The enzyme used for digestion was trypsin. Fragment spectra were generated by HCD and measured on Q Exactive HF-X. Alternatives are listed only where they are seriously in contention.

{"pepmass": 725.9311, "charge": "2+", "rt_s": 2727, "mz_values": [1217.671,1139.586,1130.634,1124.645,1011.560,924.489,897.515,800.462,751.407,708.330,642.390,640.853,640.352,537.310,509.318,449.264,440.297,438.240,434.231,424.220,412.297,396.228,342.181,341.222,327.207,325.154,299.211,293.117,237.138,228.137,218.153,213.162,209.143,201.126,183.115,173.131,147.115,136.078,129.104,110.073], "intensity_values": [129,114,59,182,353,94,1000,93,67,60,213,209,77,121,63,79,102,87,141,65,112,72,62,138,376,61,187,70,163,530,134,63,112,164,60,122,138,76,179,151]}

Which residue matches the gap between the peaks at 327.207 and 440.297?
The gap amounts to 113.090; the matching residue is leucine or isoleucine (L/I) at residue mass 113.084.

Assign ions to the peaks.
147.115 = y(1) +K, 642.390 = y(6), 800.462 = y(8) +GT, 897.515 = y(9) +P, 449.264 = y(9)^2+, 1011.560 = y(10) +N, 1124.645 = y(11) +L, 228.137 = b(3) +AGV, 327.207 = b(4) +V, 440.297 = b(5) +L, 129.104 = y(1)-H2O, 299.211 = y(3)-H2O, 537.310 = b(6)-NH3, 412.297 = a(5), 213.162 = int(VL)

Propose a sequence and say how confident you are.
1. AGVVLNPGTPVEAVK 90%